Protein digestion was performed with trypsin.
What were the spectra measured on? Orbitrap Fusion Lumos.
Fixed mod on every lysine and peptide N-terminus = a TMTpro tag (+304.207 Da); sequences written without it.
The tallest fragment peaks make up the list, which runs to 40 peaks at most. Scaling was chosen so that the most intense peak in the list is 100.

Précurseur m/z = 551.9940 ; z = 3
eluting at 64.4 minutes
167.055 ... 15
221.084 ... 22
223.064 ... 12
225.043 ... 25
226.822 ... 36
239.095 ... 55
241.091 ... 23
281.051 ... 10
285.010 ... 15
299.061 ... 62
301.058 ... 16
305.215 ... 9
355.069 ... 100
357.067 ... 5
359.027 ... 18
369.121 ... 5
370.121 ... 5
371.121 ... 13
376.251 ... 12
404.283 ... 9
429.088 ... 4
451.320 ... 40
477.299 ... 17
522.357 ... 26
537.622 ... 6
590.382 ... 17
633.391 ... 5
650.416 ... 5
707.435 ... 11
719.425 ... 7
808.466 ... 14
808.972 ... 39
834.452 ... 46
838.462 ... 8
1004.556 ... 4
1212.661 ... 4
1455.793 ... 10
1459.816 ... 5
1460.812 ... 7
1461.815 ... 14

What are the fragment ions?
451.320,y1
522.357,y2
650.416,y3
707.435,y4
376.251,b1
477.299,b2
590.382,b3
719.425,b4
834.452,b5
1004.556,b7
633.391,y3-NH3
305.215,whole tag

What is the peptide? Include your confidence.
{"ATLEDLGQAK": 0.99}

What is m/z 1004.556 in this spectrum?
m/z 1004.556 corresponds to b7, i.e. the first 7 residues (ATLEDLG), charge 1+.

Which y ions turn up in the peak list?
y1, y2, y3 and y4.

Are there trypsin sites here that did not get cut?
Missed sites: 0.

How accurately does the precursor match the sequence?
+0.4 ppm, based on a calculated m/z of 551.9938.